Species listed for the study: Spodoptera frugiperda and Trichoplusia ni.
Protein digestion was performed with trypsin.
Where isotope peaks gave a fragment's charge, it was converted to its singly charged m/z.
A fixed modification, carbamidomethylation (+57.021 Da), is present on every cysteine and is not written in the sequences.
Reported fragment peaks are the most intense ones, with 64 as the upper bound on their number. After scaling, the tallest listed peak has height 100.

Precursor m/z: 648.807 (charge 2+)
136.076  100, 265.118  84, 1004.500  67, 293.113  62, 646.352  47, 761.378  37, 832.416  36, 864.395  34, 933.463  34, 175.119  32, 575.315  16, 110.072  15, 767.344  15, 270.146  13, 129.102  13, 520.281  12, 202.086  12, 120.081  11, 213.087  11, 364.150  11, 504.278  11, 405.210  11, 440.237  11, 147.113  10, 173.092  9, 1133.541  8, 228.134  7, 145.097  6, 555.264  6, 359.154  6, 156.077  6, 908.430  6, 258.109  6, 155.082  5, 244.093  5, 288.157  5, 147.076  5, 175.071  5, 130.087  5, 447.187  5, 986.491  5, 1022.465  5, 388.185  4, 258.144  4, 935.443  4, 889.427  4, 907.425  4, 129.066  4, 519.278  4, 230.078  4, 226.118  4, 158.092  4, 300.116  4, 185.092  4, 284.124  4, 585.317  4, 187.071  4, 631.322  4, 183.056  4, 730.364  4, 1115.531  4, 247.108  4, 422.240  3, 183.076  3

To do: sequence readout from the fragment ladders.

Precursor m/z 648.807, charge 2+, neutral mass 1295.599 Da.

Starting from water plus a proton (19.018), the y series reads from the C-terminus:
y1 175.119: +156.101 = R
y3 405.210: +230.091 = a gap that could be E + T, or M + V
y4 504.278: +99.068 = V
y5 575.315: +71.037 = A
y6 646.352: +71.037 = A
y7 761.378: +115.026 = D
y8 832.416: +71.038 = A
y9 933.463: +101.047 = T
y10 1004.500: +71.037 = A
y11 1133.541: +129.041 = E
Remainder from the last y ion to MH+: 163.07 = Y

b ladder as read from the N-terminus, with a proton (1.007) as the base:
b2 293.113: +292.106 = a gap that could be E + Y
b3 364.150: +71.037 = A

The steps fix YEATADAAV[230.091]R, where a mass stands for residues that they leave open.

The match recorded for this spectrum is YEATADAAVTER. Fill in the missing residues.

- TE: calculated 230.090, observed 230.091
The whole peptide comes to 1295.599 Da, against 1295.599 measured.

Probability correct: 99%
What each peak is:
136.08  Y immonium
265.12  a2
1004.50  y10
293.11  b2
646.35  y6
761.38  y7
832.42  y8
933.46  y9
175.12  y1
575.32  y5
364.15  b3
504.28  y4
405.21  y3
173.09  internal AT
1133.54  y11
145.10  internal AT-CO
359.15  internal ATAD
258.11  internal ADA
155.08  internal AT-H2O
447.19  b4-H2O
986.49  y10-H2O
388.19  y3-NH3
158.09  y1-NH3
187.07  internal AD
1115.53  y11-H2O